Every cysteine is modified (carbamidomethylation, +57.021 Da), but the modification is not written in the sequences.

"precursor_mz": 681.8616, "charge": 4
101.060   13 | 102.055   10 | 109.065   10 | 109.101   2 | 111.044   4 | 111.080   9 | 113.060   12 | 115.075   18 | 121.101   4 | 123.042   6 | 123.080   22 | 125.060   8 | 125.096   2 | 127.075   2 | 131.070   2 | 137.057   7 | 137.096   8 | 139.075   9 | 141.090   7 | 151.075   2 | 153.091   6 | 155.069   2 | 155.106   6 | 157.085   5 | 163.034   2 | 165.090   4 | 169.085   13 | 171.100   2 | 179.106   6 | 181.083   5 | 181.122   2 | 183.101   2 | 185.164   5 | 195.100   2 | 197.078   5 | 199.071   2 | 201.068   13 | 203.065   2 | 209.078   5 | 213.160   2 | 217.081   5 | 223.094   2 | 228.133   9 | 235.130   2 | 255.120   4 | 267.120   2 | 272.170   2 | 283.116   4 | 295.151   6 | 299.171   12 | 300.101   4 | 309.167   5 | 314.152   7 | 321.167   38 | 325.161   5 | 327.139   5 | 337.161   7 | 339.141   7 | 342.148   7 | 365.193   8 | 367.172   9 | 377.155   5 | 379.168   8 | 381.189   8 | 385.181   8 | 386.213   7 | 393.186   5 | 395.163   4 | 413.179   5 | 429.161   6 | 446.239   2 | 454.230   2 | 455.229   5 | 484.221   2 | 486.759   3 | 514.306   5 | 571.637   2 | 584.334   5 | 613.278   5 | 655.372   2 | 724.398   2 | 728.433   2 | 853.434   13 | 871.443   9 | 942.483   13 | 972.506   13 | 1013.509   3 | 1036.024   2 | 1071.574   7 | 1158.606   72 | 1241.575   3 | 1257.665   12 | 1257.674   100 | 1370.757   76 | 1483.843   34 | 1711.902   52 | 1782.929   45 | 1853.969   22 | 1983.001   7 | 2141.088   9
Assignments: none
Peptide: unidentified
Measured neutral mass: 2723.417 Da

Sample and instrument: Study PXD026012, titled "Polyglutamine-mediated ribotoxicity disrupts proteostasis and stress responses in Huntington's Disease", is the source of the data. The study's record names Homo sapiens and Mus musculus. Sample details: method: HCD, Orbitrap MS/MS peak list (MaxQuant). Digested with trypsin. Note that fragments of known charge are reported as if singly charged.